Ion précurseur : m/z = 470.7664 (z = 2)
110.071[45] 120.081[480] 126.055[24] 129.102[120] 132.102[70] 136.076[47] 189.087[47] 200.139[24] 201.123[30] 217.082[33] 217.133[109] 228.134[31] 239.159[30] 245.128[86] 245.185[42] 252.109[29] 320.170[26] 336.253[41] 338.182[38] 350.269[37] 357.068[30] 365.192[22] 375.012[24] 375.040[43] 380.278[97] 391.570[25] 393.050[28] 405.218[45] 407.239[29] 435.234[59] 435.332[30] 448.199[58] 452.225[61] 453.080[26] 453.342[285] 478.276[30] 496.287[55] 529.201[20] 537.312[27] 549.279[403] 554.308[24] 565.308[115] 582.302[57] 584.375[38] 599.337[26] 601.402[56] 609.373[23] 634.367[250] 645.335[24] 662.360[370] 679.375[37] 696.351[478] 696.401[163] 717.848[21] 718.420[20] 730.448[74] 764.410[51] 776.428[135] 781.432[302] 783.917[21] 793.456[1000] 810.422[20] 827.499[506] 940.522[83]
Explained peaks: 132.10 = y1+ +L, 245.19 = y2+ +L, 496.29 = y4+ +HN, 609.37 = y5+ +L, 696.40 = y6+ +S, 793.46 = y7+ +P, 245.13 = b2+ +FP, 582.30 = b5+ +SLH, 696.35 = b6+ +N, 405.22 = b7++ +L, 478.28 = y4-H2O+, 679.38 = y6-NH3+, 776.43 = y7-NH3+, 217.13 = a2+, 554.31 = a5+, 940.52 = p+, 200.14 = NL-CO internal, 201.12 = SL internal, 228.13 = NL internal, 252.11 = HN internal, 320.17 = SLH-H2O internal, 338.18 = SLH internal, 365.19 = LHN internal, 435.23 = PSLH internal, 452.23 = SLHN internal, 549.28 = PSLHN internal, 662.36 = PSLHNL internal, 110.07 = imm(H), 120.08 = imm(F)
Top hit: FPSLHNLL (confidence 0.99)
Modified residues: none
Elemental formula: C45H69N11O11
Theoretical neutral mass: 939.5178 Da
Share of listed intensity explained: 61%
Precursor neutral mass: 939.518 Da

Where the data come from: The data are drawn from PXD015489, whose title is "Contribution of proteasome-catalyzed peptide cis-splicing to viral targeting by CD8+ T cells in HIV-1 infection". Organism: Homo sapiens. Sample details: strain: C8166; material: T cell line cells; treatment: uninfected; extract: HLA class I-bound peptides (W6/32 immunoprecipitation). No protease was added before measurement. MS instrument: Orbitrap Fusion Lumos.